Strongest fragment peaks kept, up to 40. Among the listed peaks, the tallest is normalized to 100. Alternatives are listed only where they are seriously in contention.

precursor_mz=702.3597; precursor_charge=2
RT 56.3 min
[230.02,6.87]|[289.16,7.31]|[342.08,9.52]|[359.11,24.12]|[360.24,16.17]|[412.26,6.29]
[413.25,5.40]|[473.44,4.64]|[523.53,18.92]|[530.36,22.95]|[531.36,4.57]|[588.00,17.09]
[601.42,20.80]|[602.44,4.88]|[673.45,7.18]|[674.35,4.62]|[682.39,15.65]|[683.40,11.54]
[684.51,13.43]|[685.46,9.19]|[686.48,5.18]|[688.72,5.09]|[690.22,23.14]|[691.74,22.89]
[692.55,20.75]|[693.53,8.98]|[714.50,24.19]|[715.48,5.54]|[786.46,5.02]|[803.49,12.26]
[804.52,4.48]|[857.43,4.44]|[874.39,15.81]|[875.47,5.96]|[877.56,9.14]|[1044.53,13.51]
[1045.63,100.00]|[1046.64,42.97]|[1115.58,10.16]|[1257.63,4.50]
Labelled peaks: 289.16 y3 | 360.24 y4 | 473.44 y5 | 530.36 y6 | 601.42 y7 | 714.50 y8 | 877.56 y9 | 1045.63 y11 | 523.53 y11++ | 588.00 y12++ | 230.02 b2 | 359.11 b3 | 690.22 b6 | 803.49 b7 | 874.39 b8 | 1044.53 b10 | 1115.58 b11 | 1257.63 b13 | 342.08 b3-NH3 | 673.45 b6-NH3 | 786.46 b7-NH3 | 857.43 b8-NH3 | 531.36 y6 isotope | 602.44 y7 isotope | 715.48 y8 isotope | 804.52 b7 isotope | 875.47 b8 isotope | 1046.64 y11 isotope
Proposed peptide: DNEPAYLAGIAAAK (0.99)
PTMs: none; Calculated mass: 1402.7092 Da; Mass error: -3.1 ppm; Matched intensity: 78%; Bonds covered: 10 of 13; Source protein: Membrane protein (tmpC_2, A0A0H1U3E5); Residues: 144-157; Organism: Streptococcus agalactiae; Neutral mass: 1402.705 Da; Specificity: one end was not made by the enzyme

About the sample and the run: The study covers Streptococcus agalactiae FSL S3-026 and Streptococcus dysgalactiae subsp. equisimilis SK1249. Digested with trypsin. Low-resolution MS/MS; allow 0.5 m/z on fragment masses.